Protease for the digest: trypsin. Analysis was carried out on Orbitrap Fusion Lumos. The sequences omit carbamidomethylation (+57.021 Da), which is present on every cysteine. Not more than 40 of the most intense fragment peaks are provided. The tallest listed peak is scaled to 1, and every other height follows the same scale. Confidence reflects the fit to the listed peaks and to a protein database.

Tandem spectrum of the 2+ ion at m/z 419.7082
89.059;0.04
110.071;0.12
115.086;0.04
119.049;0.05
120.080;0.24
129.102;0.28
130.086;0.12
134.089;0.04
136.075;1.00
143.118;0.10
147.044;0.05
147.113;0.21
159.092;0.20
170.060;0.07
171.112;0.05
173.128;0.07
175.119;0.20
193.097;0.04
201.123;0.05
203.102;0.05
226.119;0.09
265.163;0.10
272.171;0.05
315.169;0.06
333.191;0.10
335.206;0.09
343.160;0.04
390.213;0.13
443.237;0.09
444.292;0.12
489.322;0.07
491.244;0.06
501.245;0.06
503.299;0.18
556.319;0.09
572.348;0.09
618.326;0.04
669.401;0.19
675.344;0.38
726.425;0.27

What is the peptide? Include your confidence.
YGDLGWK (confidence 99%)

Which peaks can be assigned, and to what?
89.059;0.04 [n/a]
110.071;0.12 [n/a]
115.086;0.04 [n/a]
119.049;0.05 [n/a]
120.080;0.24 [n/a]
129.102;0.28 [y1-H2O]
130.086;0.12 [y1-NH3]
134.089;0.04 [n/a]
136.075;1.00 [immonium Y]
143.118;0.10 [internal-LG-CO]
147.044;0.05 [n/a]
147.113;0.21 [y1]
159.092;0.20 [immonium W]
170.060;0.07 [n/a]
171.112;0.05 [internal-LG]
173.128;0.07 [n/a]
175.119;0.20 [n/a]
193.097;0.04 [a2]
201.123;0.05 [n/a]
203.102;0.05 [n/a]
226.119;0.09 [n/a]
265.163;0.10 [n/a]
272.171;0.05 [n/a]
315.169;0.06 [n/a]
333.191;0.10 [y2]
335.206;0.09 [n/a]
343.160;0.04 [internal-GDLG]
390.213;0.13 [y3]
443.237;0.09 [n/a]
444.292;0.12 [n/a]
489.322;0.07 [n/a]
491.244;0.06 [n/a]
501.245;0.06 [n/a]
503.299;0.18 [y4]
556.319;0.09 [n/a]
572.348;0.09 [n/a]
618.326;0.04 [y5]
669.401;0.19 [n/a]
675.344;0.38 [y6]
726.425;0.27 [n/a]

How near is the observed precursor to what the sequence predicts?
Against the calculated m/z of 419.7083, the error is -0.3 ppm.

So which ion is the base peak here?
m/z 136.075 is labelled immonium Y, which refers to the immonium ion of tyrosine.